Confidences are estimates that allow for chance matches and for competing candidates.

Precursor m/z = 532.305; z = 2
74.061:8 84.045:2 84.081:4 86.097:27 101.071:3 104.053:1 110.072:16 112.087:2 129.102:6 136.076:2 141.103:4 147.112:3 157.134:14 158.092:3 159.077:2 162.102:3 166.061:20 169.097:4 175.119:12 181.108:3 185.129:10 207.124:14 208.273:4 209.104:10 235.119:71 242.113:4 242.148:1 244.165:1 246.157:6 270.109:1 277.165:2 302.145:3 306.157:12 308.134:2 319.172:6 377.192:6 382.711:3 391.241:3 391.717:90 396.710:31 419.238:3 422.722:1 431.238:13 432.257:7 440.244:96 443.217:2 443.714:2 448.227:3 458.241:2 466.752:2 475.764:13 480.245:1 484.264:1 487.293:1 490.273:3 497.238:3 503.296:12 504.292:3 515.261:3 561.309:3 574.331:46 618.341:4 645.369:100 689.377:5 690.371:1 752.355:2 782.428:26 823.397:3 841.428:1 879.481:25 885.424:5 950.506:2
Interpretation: IAPHAAALGSR, very high, 99%
Explained intensity: 81%; Backbone bonds with an ion: 9 of 10; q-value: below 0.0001; Observed mass: 1062.595 Da; Residues the ladder does not order: G9-S10
Annotated peaks:
86.097 imm L/I
110.072 imm H
112.087 imm R-NH3
141.103 int(AP-CO)
157.134 a2+
158.092 y1-NH3+
169.097 int(AP)
175.119 y1+
181.108 int(HA-CO)
185.129 b2+
207.124 int(PH-CO)
209.104 int(HA)
235.119 int(PH)
302.145 y3-NH3+
306.157 int(APH)
319.172 y3+
377.192 int(APHA)
382.711 y8-H2O++
391.717 y8++
419.238 b4+
431.238 y9-H2O++
432.257 y4+
440.244 y9++
475.764 y10++
490.273 b5+
503.296 y5+
561.309 b6+
574.331 y6+
645.369 y7+
782.428 y8+
879.481 y9+

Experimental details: This sample is of Burkholderia sp. H5.7(2011) origin. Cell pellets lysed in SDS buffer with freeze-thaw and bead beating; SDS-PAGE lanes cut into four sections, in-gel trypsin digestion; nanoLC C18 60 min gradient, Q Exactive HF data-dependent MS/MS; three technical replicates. Recorded for this sample: strain: SRS-46; genome: SAMN08567954; material: cells; treatment: untreated (no uranium); dose: 0 µM uranium; time: 1 day; medium: 4 M medium with 0.04% yeast extract. Peptides were generated by digestion with trypsin.